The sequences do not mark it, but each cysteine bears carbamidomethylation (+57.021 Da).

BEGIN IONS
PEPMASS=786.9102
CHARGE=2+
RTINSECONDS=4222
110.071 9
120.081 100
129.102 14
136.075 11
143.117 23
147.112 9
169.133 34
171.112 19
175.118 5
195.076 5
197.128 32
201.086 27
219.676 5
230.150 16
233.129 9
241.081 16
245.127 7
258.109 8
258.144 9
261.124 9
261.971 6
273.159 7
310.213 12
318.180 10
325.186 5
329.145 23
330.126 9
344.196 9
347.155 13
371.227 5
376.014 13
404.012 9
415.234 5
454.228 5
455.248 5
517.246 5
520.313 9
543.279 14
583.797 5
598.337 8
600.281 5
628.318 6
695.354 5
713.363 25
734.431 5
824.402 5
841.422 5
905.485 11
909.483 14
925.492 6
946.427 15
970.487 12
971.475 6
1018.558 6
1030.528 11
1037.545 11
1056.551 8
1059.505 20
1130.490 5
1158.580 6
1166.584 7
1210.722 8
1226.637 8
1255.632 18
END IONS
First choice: GIFPVLCKDPVQEA (99%)
Precursor mass error: +2.6 ppm | Matched intensity: 61% | Backbone bonds with an ion: 7 of 13 | Protein match: Pyruvate kinase PKM (PKM, P14618) | Protein positions: 468-481 | Protein's organism: Homo sapiens | Measured neutral mass: 1571.806 Da | Order taken from the database: G1-I2, C7-D9, P10-V11, Q12-A14
Annotation: 120.08 imm. F | 169.13 int(PV-CO) | 197.13 int(PV) | 201.09 y2-H2O | 713.36 int(PVLCKD) | 329.15 y3-H2O | 143.12 a2 | 1059.51 y9 | 171.11 b2 | 1255.63 y11 | 946.43 y8 | 543.28 y5 | 347.16 y3 | 310.21 int(PVL) | 1030.53 b9 | 318.18 b3 | 344.20 int(FPV) | 330.13 y3-NH3 | 598.34 int(PVLCK) | 258.11 int(QE) | 245.13 int(FP) | 1158.58 y10 | 628.32 y11^2 | 325.19 int(PVQ) | 415.23 b4 | 517.25 int(LCKD) | 454.23 int(PVQE)

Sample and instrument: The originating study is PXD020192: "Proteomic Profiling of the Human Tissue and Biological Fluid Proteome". The sample originates from Homo sapiens. Recorded for this sample: material: medulla oblongata; clinical group: normal. The peptides result from digestion with trypsin. Instrument: Q Exactive HF (fragmentation by HCD).